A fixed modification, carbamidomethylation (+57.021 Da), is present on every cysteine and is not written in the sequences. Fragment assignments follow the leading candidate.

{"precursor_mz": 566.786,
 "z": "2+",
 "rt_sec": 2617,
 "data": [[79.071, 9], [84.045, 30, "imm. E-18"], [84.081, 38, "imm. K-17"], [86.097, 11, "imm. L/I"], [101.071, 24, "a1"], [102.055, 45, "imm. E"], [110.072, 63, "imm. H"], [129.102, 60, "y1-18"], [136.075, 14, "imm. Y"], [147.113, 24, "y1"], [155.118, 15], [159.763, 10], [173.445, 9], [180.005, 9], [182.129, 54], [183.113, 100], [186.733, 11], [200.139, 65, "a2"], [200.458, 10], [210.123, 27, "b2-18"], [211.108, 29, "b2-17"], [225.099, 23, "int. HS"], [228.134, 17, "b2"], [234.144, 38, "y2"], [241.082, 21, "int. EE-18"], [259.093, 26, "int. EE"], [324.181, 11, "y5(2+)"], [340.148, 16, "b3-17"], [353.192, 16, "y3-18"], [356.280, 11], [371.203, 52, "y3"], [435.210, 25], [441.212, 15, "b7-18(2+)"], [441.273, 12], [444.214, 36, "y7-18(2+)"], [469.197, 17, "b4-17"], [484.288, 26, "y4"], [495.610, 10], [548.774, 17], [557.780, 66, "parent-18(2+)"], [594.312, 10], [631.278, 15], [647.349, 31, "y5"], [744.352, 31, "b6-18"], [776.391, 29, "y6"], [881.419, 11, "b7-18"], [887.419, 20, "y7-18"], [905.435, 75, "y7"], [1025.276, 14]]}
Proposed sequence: QVEEYLHSK - confident
Chemical formula: C50H77N13O17 | Theoretical neutral mass: 1131.5560 Da | Intensity explained: 75% | Cleavages seen: 7 of 8 | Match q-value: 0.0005 | Neutral mass: 1131.557 Da

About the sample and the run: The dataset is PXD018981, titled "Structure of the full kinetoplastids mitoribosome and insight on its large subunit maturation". The study's record names Leishmania tarentolae and Trypanosoma cruzi cruzi. Protein digestion was performed with trypsin. Instrument for these spectra: Q Exactive.